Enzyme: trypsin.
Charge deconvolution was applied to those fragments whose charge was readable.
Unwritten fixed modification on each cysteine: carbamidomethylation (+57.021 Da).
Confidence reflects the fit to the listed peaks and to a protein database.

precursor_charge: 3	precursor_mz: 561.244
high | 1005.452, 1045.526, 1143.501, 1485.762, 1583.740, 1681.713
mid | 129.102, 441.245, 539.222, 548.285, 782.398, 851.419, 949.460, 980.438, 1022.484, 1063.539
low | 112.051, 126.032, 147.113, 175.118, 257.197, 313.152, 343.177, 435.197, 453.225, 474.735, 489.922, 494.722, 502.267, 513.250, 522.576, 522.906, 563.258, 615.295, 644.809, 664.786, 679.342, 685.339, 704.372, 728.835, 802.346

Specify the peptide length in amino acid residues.
A total of 13 residues.

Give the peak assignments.
175.118	y1
435.197	y3
548.285	y4
685.339	y5
343.177	y5^2
782.398	y6
1143.501	y9
257.197	b2
129.102	b2^2
539.222	b4
851.419	y7-H3PO4
474.735	y8-H3PO4^2
1045.526	y9-H3PO4
441.245	b4-H3PO4
802.346	b7-H3PO4
1681.713	precursor

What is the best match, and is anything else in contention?
KKS[Phospho]DPPS[Phospho]PHIMER - 99%

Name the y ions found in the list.
y1, y3, y4, y5, y6 and y9.

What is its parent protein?
SH2 domain-containing protein (A0A913X0M4), residues 528 to 540.

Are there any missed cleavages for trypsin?
missed=2; after K1 and K2.